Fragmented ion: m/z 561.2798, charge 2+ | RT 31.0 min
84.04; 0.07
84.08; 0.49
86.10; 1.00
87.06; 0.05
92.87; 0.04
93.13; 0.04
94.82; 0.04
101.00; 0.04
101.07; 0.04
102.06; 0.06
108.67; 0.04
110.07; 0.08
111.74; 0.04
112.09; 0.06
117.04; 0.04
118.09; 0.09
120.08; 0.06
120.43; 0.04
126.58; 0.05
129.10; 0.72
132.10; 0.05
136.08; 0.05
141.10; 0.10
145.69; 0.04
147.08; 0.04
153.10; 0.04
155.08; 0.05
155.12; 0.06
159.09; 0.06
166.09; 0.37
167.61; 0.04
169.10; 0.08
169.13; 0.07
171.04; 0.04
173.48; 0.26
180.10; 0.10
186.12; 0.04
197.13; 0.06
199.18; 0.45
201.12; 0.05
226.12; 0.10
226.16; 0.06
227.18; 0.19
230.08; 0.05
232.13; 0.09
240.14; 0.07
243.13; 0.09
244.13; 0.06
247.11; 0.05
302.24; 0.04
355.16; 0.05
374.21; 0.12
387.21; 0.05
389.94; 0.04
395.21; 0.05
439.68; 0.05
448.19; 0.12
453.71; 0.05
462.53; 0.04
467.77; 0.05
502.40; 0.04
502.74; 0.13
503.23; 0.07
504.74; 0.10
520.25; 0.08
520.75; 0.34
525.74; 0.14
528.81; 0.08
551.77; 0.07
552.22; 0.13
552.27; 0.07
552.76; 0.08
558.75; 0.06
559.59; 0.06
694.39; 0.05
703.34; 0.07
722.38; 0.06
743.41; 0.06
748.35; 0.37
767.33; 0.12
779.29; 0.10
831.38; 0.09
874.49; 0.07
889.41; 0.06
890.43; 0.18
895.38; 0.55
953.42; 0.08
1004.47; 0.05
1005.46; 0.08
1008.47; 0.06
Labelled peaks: 84.04 imm. E-H2O, 84.08 imm. K-NH3, 86.10 imm. L/I, 87.06 imm. N, 102.06 imm. E, 118.09 y1, 199.18 a2, 227.18 b2, 232.13 y2, 374.21 b3, 439.68 y8-NH3^2+, 448.19 y8^2+, 502.74 b9^2+, 504.74 y9^2+, 552.27 p-H2O^2+, 552.76 p-NH3^2+, 748.35 y7, 831.38 y8-CH4SO, 890.43 b8, 895.38 y8, 1004.47 b9, 1008.47 y9
Proposed peptide: ILM[Oxidation]GDKSENV
Posterior probability: 0.99
Not ruled out: none in contention
Modified residues: oxidation on M3
Calculated mass: 1120.5434 Da
Mass error: +1.4 ppm
Matched intensity: 44%
Cleavages seen: 5 of 9
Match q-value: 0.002
Protein match: Heat shock 70 kDa protein 1A (HSPA1A, P0DMV8)
Observed mass: 1120.545 Da
Residues whose order the peaks leave open: G4-E8

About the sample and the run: Sampled organism(s): Homo sapiens. Experimental condition: run type: fraction series; strain: SK-N-MC expressing HLA-A*02:01; material: cells; health: Ewing sarcoma; treatment: interferon gamma; dose: 100 IU/mL; time: 24 h; extract: HLA class I peptides (bb7.2 immunoprecipitation); fraction: 4. Enzyme field: none; sample not digested. Data were collected with HCD fragmentation on Orbitrap Fusion.